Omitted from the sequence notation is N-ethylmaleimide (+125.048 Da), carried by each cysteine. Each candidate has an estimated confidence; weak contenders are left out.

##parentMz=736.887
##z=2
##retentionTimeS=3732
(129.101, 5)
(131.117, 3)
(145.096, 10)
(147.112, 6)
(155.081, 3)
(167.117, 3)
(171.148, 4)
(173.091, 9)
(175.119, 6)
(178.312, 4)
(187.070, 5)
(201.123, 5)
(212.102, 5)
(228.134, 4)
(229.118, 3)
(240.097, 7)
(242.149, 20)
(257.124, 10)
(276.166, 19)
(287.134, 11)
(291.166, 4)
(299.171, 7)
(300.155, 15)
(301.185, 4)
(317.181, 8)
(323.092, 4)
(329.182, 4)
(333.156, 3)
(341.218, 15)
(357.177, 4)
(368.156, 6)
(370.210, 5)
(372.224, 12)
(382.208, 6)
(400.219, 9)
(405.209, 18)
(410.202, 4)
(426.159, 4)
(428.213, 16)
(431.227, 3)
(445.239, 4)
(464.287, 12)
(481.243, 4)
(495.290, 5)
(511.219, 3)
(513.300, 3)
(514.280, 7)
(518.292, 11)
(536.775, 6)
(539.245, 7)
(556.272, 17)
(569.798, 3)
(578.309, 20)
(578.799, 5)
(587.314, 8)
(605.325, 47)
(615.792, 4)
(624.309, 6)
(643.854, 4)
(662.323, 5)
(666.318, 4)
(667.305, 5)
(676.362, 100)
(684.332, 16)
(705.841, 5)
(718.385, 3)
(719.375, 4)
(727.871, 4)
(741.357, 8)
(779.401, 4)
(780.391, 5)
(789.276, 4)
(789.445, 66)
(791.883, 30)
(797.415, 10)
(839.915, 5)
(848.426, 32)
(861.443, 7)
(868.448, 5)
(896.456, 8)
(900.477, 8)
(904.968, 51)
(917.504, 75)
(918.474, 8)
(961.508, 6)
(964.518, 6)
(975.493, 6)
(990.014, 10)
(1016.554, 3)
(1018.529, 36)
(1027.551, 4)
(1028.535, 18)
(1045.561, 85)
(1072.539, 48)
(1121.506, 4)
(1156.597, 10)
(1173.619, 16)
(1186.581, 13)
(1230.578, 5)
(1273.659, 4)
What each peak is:
* 175.119 = y1
* 276.166 = y2
* 405.209 = y3
* 518.292 = y4
* 605.325 = y5
* 676.362 = y6
* 789.445 = y7
* 917.504 = y8
* 1045.561 = y9
* 1173.619 = y10
* 587.314 = y10^2+
* 643.854 = y11^2+
* 187.070 = b2
* 300.155 = b3
* 428.213 = b4
* 556.272 = b5
* 684.332 = b6
* 797.415 = b7
* 868.448 = b8
* 900.477 = y8-17
* 1027.551 = y9-18
* 1028.535 = y9-17
* 514.280 = y9-18^2+
* 1156.597 = y10-17
* 578.309 = y10-18^2+
* 578.799 = y10-17^2+
* 410.202 = b4-18
* 539.245 = b5-17
* 666.318 = b6-18
* 667.305 = b6-17
* 779.401 = b7-18
* 780.391 = b7-17
* 400.219 = a4
* 201.123 = int(SL)
* 229.118 = int(DL)
* 242.149 = int(LQ)
* 257.124 = int(QQ)
* 357.177 = int(DLQ)
* 370.210 = int(LQQ)
Proposed sequence: ADLQQQIASLETR
Probability correct: 0.99
Lower-ranked matches: none
Elemental formula: C61H105N19O23
Theoretical neutral mass: 1471.7631 Da
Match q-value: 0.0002
Protein match: Cell wall surface anchor family protein (FGENESH: predicted gene_14.66, A0A0K3CQ97)
Neutral mass: 1471.759 Da

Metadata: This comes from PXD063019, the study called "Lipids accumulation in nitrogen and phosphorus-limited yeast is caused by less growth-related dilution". Organisms in this study: Yarrowia lipolytica and Rhodotorula toruloides. Sample details: strain: IFO0880; material: cells; method: label-free data-dependent acquisition, Orbitrap Fusion Lumos. Digestion enzyme: trypsin. Fragmentation was carried out by HCD.